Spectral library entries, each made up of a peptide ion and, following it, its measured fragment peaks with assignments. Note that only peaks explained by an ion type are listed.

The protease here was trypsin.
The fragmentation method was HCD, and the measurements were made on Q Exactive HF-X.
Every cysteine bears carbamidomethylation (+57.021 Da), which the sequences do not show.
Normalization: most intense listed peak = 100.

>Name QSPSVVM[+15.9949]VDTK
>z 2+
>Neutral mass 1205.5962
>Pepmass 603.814
mz	RelativeIntensity	Annotation
101.073	8	a1+
129.104	12	y1-H2O+
147.115	12	y1+
157.099	15	int SP-CO
185.095	22	int SP
188.106	46	a2+
198.090	64	b2-H2O+
199.074	17	b2-NH3+
216.101	43	b2+
248.164	71	y2+
266.153	8	int PSV-H2O
284.164	8	int PSV
363.192	15	y3+
383.160	13	b4-NH3+
462.262	15	y4+
496.267	100	y9++
530.271	8	int PSVVM[+15.9949]
545.300	11	y5-CH4SO+
594.808	63	parent-H2O++
609.299	34	y5+
644.370	21	y6-CH4SO+
708.369	71	y6+
807.438	24	y7+
830.468	9	y8-CH4SO+
894.471	32	y8+
927.529	41	y9-CH4SO+
941.446	12	b9-H2O+
991.525	89	y9+
Confidence: confident, 99%

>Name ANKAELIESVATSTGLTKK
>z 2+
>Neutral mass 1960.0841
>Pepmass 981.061
mz	RelativeIntensity	Annotation
129.104	67	y1-H2O+
230.153	12	int TK
275.211	12	y2+
297.159	13	b3-NH3+
314.186	23	b3+
367.213	19	b4-H2O+
376.263	16	y3+
385.224	45	b4+
514.270	47	b5+
546.369	12	y5+
599.361	11	a6+
610.330	13	b6-NH3+
627.355	59	b6+
647.416	10	y6+
723.417	10	b7-NH3+
734.455	18	y7+
740.440	56	b7+
869.486	23	b8+
888.521	34	y17++
906.537	53	y9+
956.521	12	b9+
972.061	37	parent-H2O++
1005.610	21	y10+
1055.589	15	b10+
1092.641	58	y11+
1221.685	100	y12+
1334.770	62	y13+
1447.858	39	y14+
1576.901	31	y15+
1647.938	25	y16+
Confidence: confident, 99%

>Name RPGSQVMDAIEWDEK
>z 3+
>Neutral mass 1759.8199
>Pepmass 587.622
mz	RelativeIntensity	Annotation
104.055	44	imm(M)
129.104	25	y1-H2O+
147.115	22	y1+
247.078	16	int MD
258.148	15	y2-H2O+
276.159	27	y2+
391.187	21	y3+
436.215	22	b8++
471.733	18	b9++
526.280	89	b5+
577.270	42	y4+
597.358	34	a6+
625.350	100	b6+
688.299	16	y5-H2O+
706.314	74	y5+
756.398	14	b7+
819.401	35	y6+
871.417	33	b8+
890.437	25	y7+
942.457	34	b9+
1005.467	54	y8+
1136.502	17	y9+
Confidence: confident, 99%

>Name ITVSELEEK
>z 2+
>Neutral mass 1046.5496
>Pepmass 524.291
mz	RelativeIntensity	Annotation
129.104	63	y1-H2O+
130.088	22	y1-NH3+
147.115	29	y1+
187.147	76	a2+
197.131	41	b2-H2O+
215.142	58	b2+
258.148	14	y2-H2O+
276.159	20	y2+
387.193	15	y3-H2O+
405.201	15	y3+
518.289	20	y4+
734.367	82	y6+
833.437	100	y7+
934.484	61	y8+
Confidence: confident, 99%